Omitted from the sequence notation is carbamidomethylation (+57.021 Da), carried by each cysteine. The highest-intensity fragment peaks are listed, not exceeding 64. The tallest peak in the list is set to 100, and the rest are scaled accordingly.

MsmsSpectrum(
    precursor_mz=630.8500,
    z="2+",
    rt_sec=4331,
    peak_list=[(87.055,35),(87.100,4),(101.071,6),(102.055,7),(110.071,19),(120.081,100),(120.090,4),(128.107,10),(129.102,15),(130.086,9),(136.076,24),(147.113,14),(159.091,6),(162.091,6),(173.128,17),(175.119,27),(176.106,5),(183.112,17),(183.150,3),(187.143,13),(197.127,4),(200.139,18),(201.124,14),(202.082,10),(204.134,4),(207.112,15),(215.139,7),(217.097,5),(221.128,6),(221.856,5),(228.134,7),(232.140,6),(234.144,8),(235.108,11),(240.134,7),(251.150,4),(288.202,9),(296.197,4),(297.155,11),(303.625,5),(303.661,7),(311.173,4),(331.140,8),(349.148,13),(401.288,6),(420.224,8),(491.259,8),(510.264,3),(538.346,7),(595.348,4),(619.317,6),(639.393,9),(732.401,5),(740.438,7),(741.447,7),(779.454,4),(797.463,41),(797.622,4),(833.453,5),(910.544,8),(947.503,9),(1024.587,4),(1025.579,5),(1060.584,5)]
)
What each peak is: 87.055 N immonium | 183.112 b(2)-H2O+ | 173.128 a(2)+ | 129.102 y(1)-H2O+ | 147.113 y(1)+ | 201.124 b(2)+ | 947.503 y(8)+ | 130.086 y(1)-NH3+ | 234.144 y(2)+ | 491.259 y(4)+ | 420.224 y(3)+ | 101.071 Q immonium | 159.091 W immonium | 619.317 y(5)+ | 732.401 y(6)+ | 1060.584 y(9)+ | 833.453 y(7)+ | 296.197 b(3)-H2O+
What it could be: {"VTLNTLQAWSK": "99%"}
PTMs: none; Chemical formula: C57H93N15O17; Monoisotopic mass: 1259.6874 Da; Mass error: -1.5 ppm; Cleavages seen: 9 of 10; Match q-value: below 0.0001; Protein: Chromatin assembly factor 1 subunit B (CHAF1B, Q13112); Location: 484-494; Organism: Homo sapiens; Observed mass: 1259.685 Da

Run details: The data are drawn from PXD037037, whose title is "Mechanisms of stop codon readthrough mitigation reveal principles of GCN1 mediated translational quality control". The study covers Caenorhabditis elegans and Homo sapiens. Cleavage enzyme: trypsin. The fragmentation method was HCD, and the measurements were made on Q Exactive HF.